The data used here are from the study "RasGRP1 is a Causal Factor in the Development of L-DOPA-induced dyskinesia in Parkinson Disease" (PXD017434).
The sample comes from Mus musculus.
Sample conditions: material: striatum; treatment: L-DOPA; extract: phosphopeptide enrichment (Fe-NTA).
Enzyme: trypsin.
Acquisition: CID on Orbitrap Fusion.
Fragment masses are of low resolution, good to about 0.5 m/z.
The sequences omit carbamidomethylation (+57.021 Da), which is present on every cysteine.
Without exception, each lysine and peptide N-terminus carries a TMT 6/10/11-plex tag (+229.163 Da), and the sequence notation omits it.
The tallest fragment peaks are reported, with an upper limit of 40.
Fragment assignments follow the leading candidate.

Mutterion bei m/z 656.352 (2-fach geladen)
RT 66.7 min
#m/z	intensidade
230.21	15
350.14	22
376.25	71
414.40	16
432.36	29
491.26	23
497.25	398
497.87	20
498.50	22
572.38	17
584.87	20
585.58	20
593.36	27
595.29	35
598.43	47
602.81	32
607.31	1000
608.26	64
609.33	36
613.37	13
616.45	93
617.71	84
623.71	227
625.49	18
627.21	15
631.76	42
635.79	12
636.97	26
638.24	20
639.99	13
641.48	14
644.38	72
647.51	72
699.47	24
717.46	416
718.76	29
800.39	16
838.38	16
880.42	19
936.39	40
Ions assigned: 376.25 -> y(1); 491.26 -> y(2); 717.46 -> y(4); 595.29 -> b(3); 936.39 -> b(6); 699.47 -> y(4)-H2O; 350.14 -> y(4)-H2O²⁺; 800.39 -> y(5)-H3PO4; 497.25 -> b(3)-H3PO4; 838.38 -> b(6)-H3PO4; 607.31 -> prec-H3PO4²⁺; 647.51 -> prec-H2O²⁺
Top hit: LAT(ph)PEDK, probability 98%
Mods: phosphorylation on T3; Intensity explained: 67%; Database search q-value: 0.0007; Observed mass: 1310.689 Da